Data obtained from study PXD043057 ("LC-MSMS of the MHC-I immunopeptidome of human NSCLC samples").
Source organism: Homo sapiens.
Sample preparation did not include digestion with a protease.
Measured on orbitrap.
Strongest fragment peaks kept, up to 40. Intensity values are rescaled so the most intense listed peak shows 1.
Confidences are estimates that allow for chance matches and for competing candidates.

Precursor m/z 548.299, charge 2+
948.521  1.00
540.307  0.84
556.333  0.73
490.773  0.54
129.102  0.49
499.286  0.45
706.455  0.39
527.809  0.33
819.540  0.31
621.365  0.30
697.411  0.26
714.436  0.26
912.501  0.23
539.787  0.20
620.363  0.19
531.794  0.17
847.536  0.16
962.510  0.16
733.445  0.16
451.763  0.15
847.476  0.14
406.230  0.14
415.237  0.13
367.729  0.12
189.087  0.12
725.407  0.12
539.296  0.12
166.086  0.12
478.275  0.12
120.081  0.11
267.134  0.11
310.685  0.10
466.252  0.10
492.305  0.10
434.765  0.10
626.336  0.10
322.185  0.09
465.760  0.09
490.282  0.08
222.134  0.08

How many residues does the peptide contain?
It has 9 residues.

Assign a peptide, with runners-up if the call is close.
RRKDSVSTF, probability 98%

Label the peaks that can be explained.
| m/z | ion |
|---|---|
| 120.081 | immonium F |
| 166.086 | y1 |
| 267.134 | y2 |
| 322.185 | b5++ |
| 406.230 | b7-H2O++ |
| 415.237 | b7++ |
| 465.760 | b8++ |
| 539.296 | prec-H2O++ |
| 539.787 | prec-NH3++ |
| 556.333 | b4 |
| 626.336 | b5-NH3 |
| 725.407 | b6-NH3 |
| 912.501 | b8-H2O |